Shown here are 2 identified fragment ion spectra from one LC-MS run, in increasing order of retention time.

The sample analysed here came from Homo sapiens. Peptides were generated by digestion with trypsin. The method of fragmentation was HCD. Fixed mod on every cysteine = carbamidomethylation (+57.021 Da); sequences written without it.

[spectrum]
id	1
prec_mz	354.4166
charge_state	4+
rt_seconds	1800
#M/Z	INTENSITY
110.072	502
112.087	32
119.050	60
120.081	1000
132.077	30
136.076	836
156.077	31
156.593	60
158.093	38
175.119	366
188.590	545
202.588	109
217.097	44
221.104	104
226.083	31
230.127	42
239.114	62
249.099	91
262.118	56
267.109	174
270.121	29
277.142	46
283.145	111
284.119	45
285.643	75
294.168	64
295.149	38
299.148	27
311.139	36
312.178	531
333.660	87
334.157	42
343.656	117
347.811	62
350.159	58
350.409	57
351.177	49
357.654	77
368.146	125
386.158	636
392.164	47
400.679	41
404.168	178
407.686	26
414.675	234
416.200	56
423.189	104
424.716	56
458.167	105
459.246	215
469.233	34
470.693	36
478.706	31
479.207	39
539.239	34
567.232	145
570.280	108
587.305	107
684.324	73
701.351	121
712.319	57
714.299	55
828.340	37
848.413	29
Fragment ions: y1 +R = 175.119, y2 +H = 312.178, y2++ = 156.593, y3 +F = 459.246, y3++ = 230.127, y4 +Q = 587.305, y5 +N = 701.351, y5++ = 351.177, y6 +F = 848.413, y6++ = 424.716, b2 +HE = 267.109, b3 +H = 404.168, b3++ = 202.588, b4 +Y = 567.232, b4++ = 284.119, b5 +F = 714.299, b5++ = 357.654, b6 +N = 828.340, b6++ = 414.675, b7++ +Q = 478.706, y1-NH3 = 158.093, y2-H2O = 294.168, y2-NH3 = 295.149, y4-NH3 = 570.280, y4-NH3++ = 285.643, y5-NH3 = 684.324, y6-NH3++ = 416.200, b2-H2O = 249.099, b3-H2O = 386.158, a2 = 239.114, a4 = 539.239, prec-NH3++++ = 350.159, int. FN = 262.118, int. YF-CO = 283.145, int. YF = 311.139, imm. H = 110.072, imm. R-NH3 = 112.087, imm. F = 120.081, imm. Y = 136.076, prec-NH3++++ isotope = 350.409
Ranking: {"HEHYFNQFHR": "99%"}

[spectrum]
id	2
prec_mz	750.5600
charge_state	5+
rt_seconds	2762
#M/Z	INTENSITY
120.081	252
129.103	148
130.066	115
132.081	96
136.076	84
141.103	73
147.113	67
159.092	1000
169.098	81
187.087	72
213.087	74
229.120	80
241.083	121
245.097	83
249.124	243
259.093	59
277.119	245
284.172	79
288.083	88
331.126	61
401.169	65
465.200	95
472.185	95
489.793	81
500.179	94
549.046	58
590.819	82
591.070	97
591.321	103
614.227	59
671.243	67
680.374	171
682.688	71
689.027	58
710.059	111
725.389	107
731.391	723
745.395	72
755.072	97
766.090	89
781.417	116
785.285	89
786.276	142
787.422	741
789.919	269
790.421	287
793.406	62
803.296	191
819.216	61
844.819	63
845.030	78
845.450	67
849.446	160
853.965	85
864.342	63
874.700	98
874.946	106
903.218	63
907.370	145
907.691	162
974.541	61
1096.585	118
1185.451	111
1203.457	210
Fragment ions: y1 +K = 147.113, y2 +H = 284.172, y6 = 680.374, y9++ +GLK = 489.793, y14++ = 789.919, y15++ +K = 853.965, y17++ +LQ = 974.541, y19++ +PM(+15.99) = 1096.585, y19+++ = 731.391, y20+++ +A = 755.072, y21+++ +P = 787.422, y22+++ +W = 849.446, b3 +QSD = 331.126, b7 = 803.296, b11 = 1203.457, y1-H2O = 129.103, y15-NH3++ = 845.450, b4-NH3 = 500.179, b5-NH3 = 614.227, b6-NH3 = 671.243, b7-H2O = 785.285, b7-NH3 = 786.276, b11-H2O = 1185.451, int. PA-CO = 141.103, int. PA = 169.098, int. DL = 229.120, int. PM(+15.99) = 245.097, int. DGD = 288.083, int. GDLD = 401.169, imm. Y = 136.076, imm. W = 159.092, y14++ isotope = 790.421
Ranking: {"QSDWNGDLDGDWPAPM(+15.99)LQKPPYQDGLKPEGIHK": "90%"}